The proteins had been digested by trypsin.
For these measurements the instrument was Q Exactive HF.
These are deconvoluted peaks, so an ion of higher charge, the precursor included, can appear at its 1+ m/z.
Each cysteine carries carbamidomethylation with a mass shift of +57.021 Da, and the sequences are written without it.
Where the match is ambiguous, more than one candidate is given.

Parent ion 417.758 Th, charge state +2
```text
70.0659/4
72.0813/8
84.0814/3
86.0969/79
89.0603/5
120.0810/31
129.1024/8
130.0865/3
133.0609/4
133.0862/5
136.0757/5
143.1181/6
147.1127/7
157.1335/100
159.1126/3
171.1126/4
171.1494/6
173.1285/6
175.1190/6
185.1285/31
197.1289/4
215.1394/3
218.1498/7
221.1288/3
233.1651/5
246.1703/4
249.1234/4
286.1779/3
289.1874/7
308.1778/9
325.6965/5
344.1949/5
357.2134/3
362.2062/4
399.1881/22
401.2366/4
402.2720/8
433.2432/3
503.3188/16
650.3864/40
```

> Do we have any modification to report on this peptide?
No, none.

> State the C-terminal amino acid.
Lysine, written K.

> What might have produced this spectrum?
ALFTLAAK
Confidence in the match: 99%

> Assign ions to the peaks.
147.1127: y1, 218.1498: y2, 289.1874: y3, 402.2720: y4, 503.3188: y5, 650.3864: y6, 325.6965: y6^2+, 185.1285: b2, 433.2432: b4, 129.1024: y1-H2O, 130.0865: y1-NH3, 157.1335: a2, 197.1289: internal TL-H2O, 215.1394: internal TL, 221.1288: internal FT-CO, 249.1234: internal FT, 286.1779: internal TLA, 344.1949: internal LFT-H2O, 357.2134: internal TLAA, 362.2062: internal LFT, 84.0814: immonium K-NH3, 86.0969: immonium L/I, 120.0810: immonium F

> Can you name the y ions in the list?
y1, y2, y3, y4, y5 and y6.

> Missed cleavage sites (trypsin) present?
Count: 0.

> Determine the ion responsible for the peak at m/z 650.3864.
m/z 650.3864 is y6: the last 6 residues (FTLAAK), charge 1+.